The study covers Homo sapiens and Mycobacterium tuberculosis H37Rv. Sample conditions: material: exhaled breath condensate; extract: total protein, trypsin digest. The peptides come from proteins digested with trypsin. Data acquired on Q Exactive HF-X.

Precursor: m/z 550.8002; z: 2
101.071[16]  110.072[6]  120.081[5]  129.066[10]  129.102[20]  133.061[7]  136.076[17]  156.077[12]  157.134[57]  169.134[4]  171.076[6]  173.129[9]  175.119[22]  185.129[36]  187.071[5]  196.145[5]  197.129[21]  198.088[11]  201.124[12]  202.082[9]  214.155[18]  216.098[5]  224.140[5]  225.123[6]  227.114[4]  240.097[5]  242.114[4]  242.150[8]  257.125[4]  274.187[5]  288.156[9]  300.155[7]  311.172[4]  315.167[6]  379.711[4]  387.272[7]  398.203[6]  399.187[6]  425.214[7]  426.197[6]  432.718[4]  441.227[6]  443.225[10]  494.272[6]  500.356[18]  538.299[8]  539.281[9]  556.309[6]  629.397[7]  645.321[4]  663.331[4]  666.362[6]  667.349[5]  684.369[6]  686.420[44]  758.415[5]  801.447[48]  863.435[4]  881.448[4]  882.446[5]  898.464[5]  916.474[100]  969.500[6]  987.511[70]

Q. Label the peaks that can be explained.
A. 175.119: y1; 274.187: y2; 387.272: y3; 500.356: y4; 629.397: y5; 686.420: y6; 801.447: y7; 916.474: y8; 987.511: y9; 185.129: b2; 300.155: b3; 898.464: y8-H2O; 969.500: y9-H2O; 157.134: a2; 187.071: int(AD)

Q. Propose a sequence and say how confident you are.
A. IADDGELLVR
Confidence: 99%
Lower-ranked matches: none close

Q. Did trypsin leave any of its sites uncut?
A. No site was missed.

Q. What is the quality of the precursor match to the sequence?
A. Theory gives m/z 550.8009; the error is then -1.4 ppm.

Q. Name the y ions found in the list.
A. y1, y2, y3, y4, y5, y6, y7, y8 and y9.